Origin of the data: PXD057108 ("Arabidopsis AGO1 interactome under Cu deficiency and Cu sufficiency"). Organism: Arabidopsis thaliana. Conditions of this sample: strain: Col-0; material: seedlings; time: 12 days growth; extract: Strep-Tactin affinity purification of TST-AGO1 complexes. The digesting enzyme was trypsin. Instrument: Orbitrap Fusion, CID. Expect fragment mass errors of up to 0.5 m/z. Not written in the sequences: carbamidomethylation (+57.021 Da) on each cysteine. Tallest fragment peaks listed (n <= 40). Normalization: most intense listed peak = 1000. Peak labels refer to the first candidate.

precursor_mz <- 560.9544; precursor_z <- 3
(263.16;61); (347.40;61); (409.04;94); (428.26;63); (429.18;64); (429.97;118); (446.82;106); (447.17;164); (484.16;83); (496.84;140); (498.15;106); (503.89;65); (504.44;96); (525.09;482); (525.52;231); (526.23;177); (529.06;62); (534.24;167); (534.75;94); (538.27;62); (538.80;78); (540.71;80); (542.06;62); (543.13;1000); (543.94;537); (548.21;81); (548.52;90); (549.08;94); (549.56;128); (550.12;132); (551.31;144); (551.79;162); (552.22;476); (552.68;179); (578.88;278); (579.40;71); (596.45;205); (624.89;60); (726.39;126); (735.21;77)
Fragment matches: 263.16 [y5++] | 428.26 [y4+] | 498.15 [b5+] | 525.09 [y5+] | 543.13 [b11++] | 578.88 [b12++] | 596.45 [y6+]
Leading candidate: IVDGLDGEASQAPPPSK - high, 90%
PTMs: none
Chemical formula: C72H117N19O27
Theoretical neutral mass: 1679.8366 Da
Error: +2.8 ppm
Intensity explained: 33%
Bond coverage: 4 of 16
Neutral mass: 1679.841 Da
Residues whose order the peaks leave open: I1-L5, D6-Q11, P14-K17